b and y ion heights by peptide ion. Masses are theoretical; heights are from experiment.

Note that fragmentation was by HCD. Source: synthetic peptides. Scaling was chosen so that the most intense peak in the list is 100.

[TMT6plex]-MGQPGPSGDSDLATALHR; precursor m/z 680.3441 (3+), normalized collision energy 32
175.119 9 y1
299.177 3 y5^2
312.178 8 y2
334.696 3 y6^2
361.211 3 b1
391.238 3 y7^2
418.232 6 b2
425.262 8 y3
492.267 2 y9^2
496.299 11 y4
546.291 100 b3
578.291 2 y11^2
597.347 26 y5
621.807 1 y12^2
643.344 2 b4
668.384 33 y6
670.334 18 y13^2
698.844 2 y14^2
700.365 44 b5
747.371 18 y15^2
781.468 11 y7
884.450 5 b7
896.495 9 y8
941.471 2 b8
983.527 9 y9
1056.498 3 b9
1098.554 4 y10
1155.575 8 y11
1242.607 5 y12
1258.557 6 b11
1339.660 4 y13
1396.682 1 y14

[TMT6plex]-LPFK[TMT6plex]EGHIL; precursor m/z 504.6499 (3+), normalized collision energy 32
245.186 9 y2
343.254 12 b1
382.245 2 y3
439.266 2 y4
472.820 12 b4^2
537.342 18 b5^2
565.852 100 b6^2
585.348 3 y8^2
634.382 64 b7^2

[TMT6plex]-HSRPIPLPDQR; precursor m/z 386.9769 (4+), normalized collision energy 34
175.119 7 y1
258.132 10 y4^2
274.171 4 b5^3
303.178 39 y2
305.685 4 b3^2
306.522 2 b6^3
354.211 4 b4^2
410.753 100 b5^2
418.204 8 y3
459.280 7 b6^2
515.257 25 y4
515.822 8 b7^2

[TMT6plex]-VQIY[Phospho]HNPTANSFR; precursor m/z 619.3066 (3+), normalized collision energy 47
175.119 28 y1
322.187 4 y2
329.239 37 b1
348.177 1 y6^2
409.219 6 y3
457.297 100 b2
475.739 1 b5^2
523.262 5 y4
532.760 3 b6^2
570.381 46 b3
594.299 15 y5
695.347 9 y6
792.400 24 y7
813.411 16 b4
906.443 4 y8

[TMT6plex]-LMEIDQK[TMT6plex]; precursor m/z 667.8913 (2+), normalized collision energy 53
343.254 100 b1
376.276 28 y1
474.295 38 b2
504.334 15 y2
603.337 33 b3
619.361 6 y3
716.421 2 b4
831.448 6 b5

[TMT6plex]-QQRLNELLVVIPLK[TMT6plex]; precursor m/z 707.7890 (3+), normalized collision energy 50
293.710 2 y3^2
321.698 9 b3^2
350.252 1 y4^2
358.229 21 b1
376.276 78 y1
378.240 3 b4^2
435.261 15 b5^2
486.287 47 b2
489.360 36 y2
499.783 100 b6^2
556.325 46 b7^2
586.413 60 y3
612.867 23 b8^2
642.388 5 b3
662.401 4 b9^2
699.497 5 y4
755.473 3 b4
869.515 8 b5
998.558 31 b6
1111.642 12 b7
1224.726 10 b8
1323.795 3 b9

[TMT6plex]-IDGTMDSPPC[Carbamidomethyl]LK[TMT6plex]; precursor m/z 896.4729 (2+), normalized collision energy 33
343.254 29 b1
376.276 35 y1
458.281 76 b2
489.360 14 y2
515.303 8 b3
616.350 14 b4
649.390 5 y3
746.443 23 y4
747.391 10 b5
843.496 71 y5
862.418 100 b6
930.528 78 y6
949.450 34 b7
1045.555 9 y7
1046.503 5 b8
1176.595 5 y8
1277.643 1 y9
1303.586 2 b10
1334.665 15 y10
1416.670 2 b11
1449.692 7 y11

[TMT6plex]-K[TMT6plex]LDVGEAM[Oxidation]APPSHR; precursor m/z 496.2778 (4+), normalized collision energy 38
175.119 22 y1
248.635 7 y4^2
294.218 1 b1^2
297.161 22 y5^2
312.178 4 y2
350.760 1 b2^2
399.210 7 y3
408.273 42 b3^2
457.807 13 b4^2
486.318 31 b5^2
496.263 73 y4
550.839 100 b6^2
586.358 95 b7^2
593.315 69 y5
659.876 15 b8^2
664.353 13 y6
695.394 2 b9^2
815.539 2 b3
1100.672 2 b6
1171.709 1 b7

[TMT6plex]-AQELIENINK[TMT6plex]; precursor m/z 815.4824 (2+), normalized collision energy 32
301.207 57 b1
376.276 66 y1
429.266 46 b2
490.319 73 y2
558.308 92 b3
603.403 31 y3
671.393 100 b4
717.446 61 y4
784.477 81 b5
846.488 78 y5
913.519 71 b6
959.572 55 y6
1027.562 57 b7
1072.656 46 y7
1140.646 40 b8
1201.699 26 y8
1254.689 24 b9
1329.758 31 y9